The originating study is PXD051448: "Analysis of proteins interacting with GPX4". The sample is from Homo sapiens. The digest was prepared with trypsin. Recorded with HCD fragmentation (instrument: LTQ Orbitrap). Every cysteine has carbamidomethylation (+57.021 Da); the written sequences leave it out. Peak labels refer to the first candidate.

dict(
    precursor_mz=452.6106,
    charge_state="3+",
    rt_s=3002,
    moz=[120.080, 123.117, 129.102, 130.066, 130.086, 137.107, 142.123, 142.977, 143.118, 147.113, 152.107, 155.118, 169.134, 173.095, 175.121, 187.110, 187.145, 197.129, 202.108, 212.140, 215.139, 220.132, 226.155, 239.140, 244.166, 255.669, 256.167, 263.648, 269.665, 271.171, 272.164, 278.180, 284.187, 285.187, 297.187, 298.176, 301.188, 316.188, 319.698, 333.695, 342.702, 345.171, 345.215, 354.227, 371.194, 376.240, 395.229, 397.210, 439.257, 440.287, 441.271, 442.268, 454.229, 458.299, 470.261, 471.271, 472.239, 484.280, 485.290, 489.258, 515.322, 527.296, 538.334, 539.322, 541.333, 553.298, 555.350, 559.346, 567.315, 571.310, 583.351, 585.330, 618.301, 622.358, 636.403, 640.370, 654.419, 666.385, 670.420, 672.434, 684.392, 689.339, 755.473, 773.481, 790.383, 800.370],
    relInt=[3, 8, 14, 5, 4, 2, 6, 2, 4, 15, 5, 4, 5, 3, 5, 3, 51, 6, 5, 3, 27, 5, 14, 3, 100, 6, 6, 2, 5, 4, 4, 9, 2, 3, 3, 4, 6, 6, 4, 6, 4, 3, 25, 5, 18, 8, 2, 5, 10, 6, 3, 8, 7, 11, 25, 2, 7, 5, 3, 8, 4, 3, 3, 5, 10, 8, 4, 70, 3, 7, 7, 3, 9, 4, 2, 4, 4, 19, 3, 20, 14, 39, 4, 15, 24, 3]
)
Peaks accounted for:
- y1, 147.113
- y2, 244.166
- y3, 345.215
- y4, 458.299
- y5, 559.346
- y6, 672.434
- y7, 773.481
- b2, 256.167
- b3, 371.194
- b4, 470.261
- b5, 583.351
- b6, 684.392
- b6^2, 342.702
- y1-H2O, 129.102
- y1-NH3, 130.086
- y2-H2O, 226.155
- y4-H2O, 440.287
- y4-NH3, 441.271
- y5-H2O, 541.333
- y5-H2O^2, 271.171
- y6-H2O, 654.419
- y7-H2O, 755.473
- b2-NH3, 239.140
- b6-H2O, 666.385
- b6-H2O^2, 333.695
- a4, 442.268
- a5, 555.350
- internal LT-CO, 187.145
- internal LT-H2O, 197.129
- internal LT, 215.139
- internal TIT-H2O, 298.176
- internal TIT, 316.188
Possible identities: {"[Delta:H(2)C(2)]-TKDVLTITLTPK": 0.85}
Calculated monoisotopic mass: 1354.8072 Da; Error: +2.1 ppm; Intensity explained: 64%; Cleavages seen: 10 of 11; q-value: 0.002; Measured neutral mass: 1354.810 Da